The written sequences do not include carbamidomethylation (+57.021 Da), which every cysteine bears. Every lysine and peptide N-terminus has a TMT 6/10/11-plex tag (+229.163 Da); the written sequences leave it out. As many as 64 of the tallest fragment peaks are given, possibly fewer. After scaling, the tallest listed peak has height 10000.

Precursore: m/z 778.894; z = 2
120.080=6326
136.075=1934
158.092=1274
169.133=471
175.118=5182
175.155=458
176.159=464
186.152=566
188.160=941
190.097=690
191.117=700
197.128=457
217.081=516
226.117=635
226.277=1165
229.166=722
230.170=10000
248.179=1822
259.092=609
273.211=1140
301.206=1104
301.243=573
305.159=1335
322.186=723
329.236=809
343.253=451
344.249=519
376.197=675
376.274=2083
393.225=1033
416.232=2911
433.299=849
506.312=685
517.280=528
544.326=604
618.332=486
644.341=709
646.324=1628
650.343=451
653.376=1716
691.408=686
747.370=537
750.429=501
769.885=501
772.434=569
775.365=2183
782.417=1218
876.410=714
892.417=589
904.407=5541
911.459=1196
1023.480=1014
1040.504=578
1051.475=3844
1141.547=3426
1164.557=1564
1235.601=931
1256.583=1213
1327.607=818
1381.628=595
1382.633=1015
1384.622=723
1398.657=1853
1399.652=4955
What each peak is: F immonium = 120.080; y1-NH3 = 158.092; y1 = 175.118; int. DT = 217.081; whole tag = 230.170; int. EE = 259.092; a1 = 273.211; b1 = 301.206; y2-NH3 = 305.159; y2 = 322.186; y3-NH3 = 376.197; y3 = 393.225; b2 = 416.232; y4 = 506.312; b3 = 517.280; a4 = 618.332; b4 = 646.324; y5 = 653.376; a5 = 747.370; precursor-H2O(2+) = 769.885; b5 = 775.365; y6 = 782.417; a6 = 876.410; b6 = 904.407; y7 = 911.459; y8-NH3 = 1023.480; y8 = 1040.504; b7 = 1051.475; y9 = 1141.547; b8 = 1164.557; b9 = 1235.601; y10 = 1256.583
First choice: ADTEEEFLAFR
Assignment confidence: confident, 99%
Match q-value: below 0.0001
Protein: Proliferation marker protein Ki-67 (MKI67, P46013)
Position in protein: 1762-1772
Protein's organism: Homo sapiens
Precursor neutral mass: 1555.773 Da

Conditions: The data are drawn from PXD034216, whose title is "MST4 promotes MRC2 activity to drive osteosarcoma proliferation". Sampled organism(s): Homo sapiens. Cleaved with trypsin. Fragmentation: HCD; instrument: Orbitrap Fusion.